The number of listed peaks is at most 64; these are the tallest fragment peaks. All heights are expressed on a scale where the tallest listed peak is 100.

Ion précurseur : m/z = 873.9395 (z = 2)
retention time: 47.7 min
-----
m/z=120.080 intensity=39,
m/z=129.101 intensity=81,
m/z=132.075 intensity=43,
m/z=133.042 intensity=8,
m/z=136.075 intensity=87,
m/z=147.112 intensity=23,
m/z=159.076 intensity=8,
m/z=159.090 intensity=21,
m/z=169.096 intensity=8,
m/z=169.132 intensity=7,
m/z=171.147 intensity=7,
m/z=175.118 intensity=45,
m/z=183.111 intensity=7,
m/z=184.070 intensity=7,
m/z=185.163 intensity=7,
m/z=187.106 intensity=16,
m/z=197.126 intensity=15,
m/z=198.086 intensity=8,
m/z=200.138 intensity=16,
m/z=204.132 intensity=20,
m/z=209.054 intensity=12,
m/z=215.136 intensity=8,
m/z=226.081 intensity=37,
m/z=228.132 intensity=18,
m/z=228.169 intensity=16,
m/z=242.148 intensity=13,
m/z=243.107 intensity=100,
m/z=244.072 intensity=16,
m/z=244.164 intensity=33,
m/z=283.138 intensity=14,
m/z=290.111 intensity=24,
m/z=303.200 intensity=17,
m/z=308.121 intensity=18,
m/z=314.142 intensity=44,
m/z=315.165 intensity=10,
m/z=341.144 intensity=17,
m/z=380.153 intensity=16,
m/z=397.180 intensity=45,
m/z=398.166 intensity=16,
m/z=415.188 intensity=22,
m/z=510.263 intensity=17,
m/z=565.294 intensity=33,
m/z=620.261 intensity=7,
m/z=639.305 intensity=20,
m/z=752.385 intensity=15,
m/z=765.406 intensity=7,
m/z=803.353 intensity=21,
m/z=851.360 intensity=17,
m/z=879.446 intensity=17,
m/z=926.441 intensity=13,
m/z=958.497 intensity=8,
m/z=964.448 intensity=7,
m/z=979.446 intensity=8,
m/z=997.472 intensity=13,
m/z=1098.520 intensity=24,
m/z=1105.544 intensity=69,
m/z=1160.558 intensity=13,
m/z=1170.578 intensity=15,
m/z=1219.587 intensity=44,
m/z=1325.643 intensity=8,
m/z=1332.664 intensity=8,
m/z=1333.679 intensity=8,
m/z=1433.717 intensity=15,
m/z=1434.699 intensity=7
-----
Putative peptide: NQATINPENTVFD(cam)VK (0.35); NQATINPENTVFDVK(cam) (0.20)
Same sequence; the site is what is uncertain.
Observed mass: 1745.864 Da
Assignments, taking the likeliest candidate: {"147.112": "y1 +K", "565.294": "y4 +FD(cam)V", "765.406": "y6 +TV", "879.446": "y7 +N", "1105.544": "y9 +PE", "1219.587": "y10 +N", "1332.664": "y11 +I", "1433.717": "y12 +T", "243.107": "b2 +NQ", "314.142": "b3 +A", "415.188": "b4 +T", "129.101": "y1-H2O", "228.169": "y2-H2O", "226.081": "b2-NH3", "397.180": "b4-H2O", "398.166": "b4-NH3", "510.263": "b5-H2O", "964.448": "b9-H2O", "315.165": "internal-NTV", "341.144": "internal-NPE", "120.080": "immonium F", "1333.679": "y11 isotope"}

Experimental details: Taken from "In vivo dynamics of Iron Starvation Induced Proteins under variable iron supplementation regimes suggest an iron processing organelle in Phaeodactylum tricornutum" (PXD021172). The sample was prepared from Phaeodactylum tricornutum. Sample conditions: material: cells. Proteolysis was carried out with trypsin. The experiment used Q Exactive Plus as its mass spectrometer.